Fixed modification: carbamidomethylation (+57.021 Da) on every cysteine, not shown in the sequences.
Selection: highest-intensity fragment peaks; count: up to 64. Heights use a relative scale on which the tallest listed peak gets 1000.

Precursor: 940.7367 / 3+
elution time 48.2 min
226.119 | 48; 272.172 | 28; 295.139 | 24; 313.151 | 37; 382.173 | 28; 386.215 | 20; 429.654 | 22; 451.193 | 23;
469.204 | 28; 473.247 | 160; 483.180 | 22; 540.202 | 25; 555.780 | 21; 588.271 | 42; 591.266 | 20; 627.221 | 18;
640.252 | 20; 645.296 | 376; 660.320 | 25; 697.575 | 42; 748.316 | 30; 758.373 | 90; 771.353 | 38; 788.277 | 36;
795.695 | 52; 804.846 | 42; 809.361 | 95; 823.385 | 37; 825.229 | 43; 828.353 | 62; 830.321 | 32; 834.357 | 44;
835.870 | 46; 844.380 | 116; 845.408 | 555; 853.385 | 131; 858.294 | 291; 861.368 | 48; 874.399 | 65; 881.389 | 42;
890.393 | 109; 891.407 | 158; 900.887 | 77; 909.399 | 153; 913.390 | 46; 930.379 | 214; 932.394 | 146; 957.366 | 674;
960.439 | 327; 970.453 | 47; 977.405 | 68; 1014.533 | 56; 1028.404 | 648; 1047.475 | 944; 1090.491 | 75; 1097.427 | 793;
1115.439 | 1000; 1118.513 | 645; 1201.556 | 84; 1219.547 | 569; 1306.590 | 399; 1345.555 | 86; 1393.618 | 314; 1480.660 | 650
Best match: NACHGSCAVASPQSSSTASDSIGDSNPR
Match confidence: confident, 99%
PTMs: only the fixed ones
Formula: C108H174N38O47S2
Monoisotopic mass: 2819.1835 Da
Mass error: +1.7 ppm
Matched intensity: 81%
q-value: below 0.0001
Assignments:
226.119 | 48 int. PQ; 272.172 | 28 y2; 295.139 | 24 int. SPQ-H2O; 313.151 | 37 int. SPQ; 382.173 | 28 unknown; 386.215 | 20 y3; 429.654 | 22 b8 2+; 451.193 | 23 unknown;
469.204 | 28 unknown; 473.247 | 160 y4; 483.180 | 22 b4; 540.202 | 25 b5; 555.780 | 21 unknown; 588.271 | 42 y5; 591.266 | 20 unknown; 627.221 | 18 b6;
640.252 | 20 unknown; 645.296 | 376 y6; 660.320 | 25 unknown; 697.575 | 42 unknown; 748.316 | 30 unknown; 758.373 | 90 y7; 771.353 | 38 unknown; 788.277 | 36 unknown;
795.695 | 52 unknown; 804.846 | 42 y16 2+; 809.361 | 95 unknown; 823.385 | 37 unknown; 825.229 | 43 unknown; 828.353 | 62 unknown; 830.321 | 32 unknown; 834.357 | 44 unknown;
835.870 | 46 unknown; 844.380 | 116 y17-H2O 2+; 845.408 | 555 y8; 853.385 | 131 y17 2+; 858.294 | 291 b8; 861.368 | 48 unknown; 874.399 | 65 unknown; 881.389 | 42 unknown;
890.393 | 109 unknown; 891.407 | 158 unknown; 900.887 | 77 unknown; 909.399 | 153 unknown; 913.390 | 46 unknown; 930.379 | 214 unknown; 932.394 | 146 unknown; 957.366 | 674 b9;
960.439 | 327 y9; 970.453 | 47 unknown; 977.405 | 68 unknown; 1014.533 | 56 unknown; 1028.404 | 648 b10; 1047.475 | 944 y10; 1090.491 | 75 unknown; 1097.427 | 793 b11-H2O;
1115.439 | 1000 b11; 1118.513 | 645 y11; 1201.556 | 84 y12-H2O; 1219.547 | 569 y12; 1306.590 | 399 y13; 1345.555 | 86 unknown; 1393.618 | 314 y14; 1480.660 | 650 y15

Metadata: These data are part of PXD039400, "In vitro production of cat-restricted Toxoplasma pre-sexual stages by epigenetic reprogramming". Species in the dataset: Homo sapiens and Toxoplasma gondii RH. Infected human fibroblasts were lysed in cell lysis buffer. Proteins were stacked on a NuPAGE gel and digested in-gel with trypsin. NanoLC-MS/MS used a 200 cm µPAC column, a 360-min gradient and a Q Exactive HF. Recorded for this sample: strain: RH AP2XII-1 mAID / AP2XI-2 mAID; material: infected human foreskin fibroblast cells; genotype: AP2XII-1 and AP2XI-2 conditional double knockdown (auxin-inducible degron); treatment: indole-3-acetic acid (AP2 depletion); time: 48 h; medium: DMEM with 10% fetal bovine serum. Proteolytic enzyme: trypsin. Note that the instrument was Q Exactive HF.